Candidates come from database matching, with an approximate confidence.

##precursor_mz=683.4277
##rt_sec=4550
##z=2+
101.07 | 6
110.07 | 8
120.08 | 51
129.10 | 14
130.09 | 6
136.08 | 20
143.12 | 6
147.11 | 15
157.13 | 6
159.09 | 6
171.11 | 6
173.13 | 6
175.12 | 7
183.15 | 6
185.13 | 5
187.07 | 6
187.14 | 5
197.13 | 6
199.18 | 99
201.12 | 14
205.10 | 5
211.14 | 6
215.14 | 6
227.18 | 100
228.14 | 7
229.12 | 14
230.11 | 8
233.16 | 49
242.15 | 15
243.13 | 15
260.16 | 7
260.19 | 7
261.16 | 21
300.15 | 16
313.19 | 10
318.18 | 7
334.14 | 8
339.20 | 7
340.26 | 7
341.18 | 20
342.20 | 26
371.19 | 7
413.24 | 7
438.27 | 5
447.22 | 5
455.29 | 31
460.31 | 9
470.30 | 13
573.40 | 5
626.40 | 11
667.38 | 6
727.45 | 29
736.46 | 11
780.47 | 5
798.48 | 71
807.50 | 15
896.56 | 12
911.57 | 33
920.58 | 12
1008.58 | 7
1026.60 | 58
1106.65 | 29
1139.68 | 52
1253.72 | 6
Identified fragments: 101.07 (imm(Q)), 157.13 (int IA-28), 183.15 (int PL-28), 185.13 (int IA), 199.18 (a2), 201.12 (int LD-28), 211.14 (int PL), 227.18 (b2), 229.12 (int LD), 242.15 (y2-18), 243.13 (y2-17), 260.16 (y2), 300.15 (int DIA), 339.20 (int PLQ), 340.26 (b3), 342.20 (int LLD), 413.24 (int LDIA), 455.29 (b4), 470.30 (y4), 626.40 (y5), 727.45 (y6), 780.47 (y7-18), 798.48 (y7), 896.56 (b8), 911.57 (y8), 1008.58 (y9-18), 1026.60 (y9), 1139.68 (y10)
Best candidate: LLLDIATRPLQL (prob. 99%)
PTMs: none
Formula: C63H112N16O17
Calculated monoisotopic mass: 1364.8391 Da
Backbone bonds with an ion: 8 of 11
Protein: Cytochrome b-c1 complex subunit 2, mitochondrial (PSYICH_LOCUS1411, A0A9P0G6Y1)
Protein positions: 154-165
Neutral mass: 1364.841 Da

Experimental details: Sample organism: Psylliodes chrysocephalus. Sample details: material: whole body, adult females (pool of 4). Proteins were proteolysed with trypsin. Acquired on Q Exactive with HCD.